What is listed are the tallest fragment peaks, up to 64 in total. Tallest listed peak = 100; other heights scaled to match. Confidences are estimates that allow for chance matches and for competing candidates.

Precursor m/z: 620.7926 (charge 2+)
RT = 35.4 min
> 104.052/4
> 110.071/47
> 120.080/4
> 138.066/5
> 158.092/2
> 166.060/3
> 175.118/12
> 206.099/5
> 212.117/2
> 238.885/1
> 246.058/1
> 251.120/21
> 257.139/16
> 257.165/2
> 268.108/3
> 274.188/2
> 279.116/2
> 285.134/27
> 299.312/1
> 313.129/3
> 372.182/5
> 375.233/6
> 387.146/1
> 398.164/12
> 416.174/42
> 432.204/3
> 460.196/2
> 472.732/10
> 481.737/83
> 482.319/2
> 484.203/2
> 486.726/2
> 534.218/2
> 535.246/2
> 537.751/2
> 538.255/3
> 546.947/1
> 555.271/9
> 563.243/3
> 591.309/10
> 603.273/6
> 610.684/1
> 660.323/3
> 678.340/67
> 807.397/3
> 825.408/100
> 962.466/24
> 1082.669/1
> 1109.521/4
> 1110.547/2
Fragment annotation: 104.052 -> imm. M, 110.071 -> imm. H, 120.080 -> imm. F, 158.092 -> y1-17, 175.118 -> y1, 251.120 -> a2, 257.139 -> FH-28 internal, 274.188 -> y2, 279.116 -> b2, 285.134 -> FH internal, 375.233 -> y3, 398.164 -> b3-18, 416.174 -> b3, 432.204 -> FHF internal, 472.732 -> y8-18(2+), 481.737 -> y8(2+), 484.203 -> b8(2+), 535.246 -> a4, 555.271 -> y9(2+), 563.243 -> b4, 591.309 -> y5, 678.340 -> y6, 807.397 -> y7-18, 825.408 -> y7, 962.466 -> y8
Best match: MFHFSSETVR
Match probability: 0.99
Precursor error: +0.0 ppm; Share of listed intensity explained: 89%; Bond coverage: 8 of 9; Observed mass: 1239.571 Da

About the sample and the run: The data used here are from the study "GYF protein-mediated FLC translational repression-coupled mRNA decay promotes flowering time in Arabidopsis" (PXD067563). organism=Arabidopsis thaliana. Digestion enzyme: trypsin. Spectra were acquired by HCD fragmentation; the instrument was Orbitrap Eclipse.